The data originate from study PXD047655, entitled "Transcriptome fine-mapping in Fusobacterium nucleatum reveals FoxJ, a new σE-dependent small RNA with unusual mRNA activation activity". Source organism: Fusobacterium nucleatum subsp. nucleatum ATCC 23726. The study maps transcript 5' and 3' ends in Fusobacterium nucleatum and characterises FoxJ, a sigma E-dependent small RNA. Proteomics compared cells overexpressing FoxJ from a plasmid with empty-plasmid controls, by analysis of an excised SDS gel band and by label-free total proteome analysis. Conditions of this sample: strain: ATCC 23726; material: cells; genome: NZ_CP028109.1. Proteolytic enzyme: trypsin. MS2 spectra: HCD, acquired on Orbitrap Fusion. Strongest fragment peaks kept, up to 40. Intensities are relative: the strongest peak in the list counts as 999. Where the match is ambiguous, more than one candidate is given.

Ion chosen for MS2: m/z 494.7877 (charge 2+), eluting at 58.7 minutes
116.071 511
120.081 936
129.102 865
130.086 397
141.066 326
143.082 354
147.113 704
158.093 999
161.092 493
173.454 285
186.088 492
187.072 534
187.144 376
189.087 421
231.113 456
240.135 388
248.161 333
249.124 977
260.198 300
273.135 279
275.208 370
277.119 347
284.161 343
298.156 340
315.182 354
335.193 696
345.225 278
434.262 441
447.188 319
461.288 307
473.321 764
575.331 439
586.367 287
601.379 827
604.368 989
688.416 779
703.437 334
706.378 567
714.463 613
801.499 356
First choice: EGVVGIVSTK (99%)
Modified residues: none
Elemental formula: C43H77N11O15
Monoisotopic mass: 987.5601 Da
Bond coverage: 7 of 9
From protein: DNA gyrase subunit B (gyrB, D5RE78)
Protein positions: 321-330
Observed mass: 987.561 Da
Assignments: y1-H2O 129.102, y1-NH3 130.086, y1 147.113, b2 187.072, y2 248.161, y3 335.193, y4 434.262, y6 604.368, y7 703.437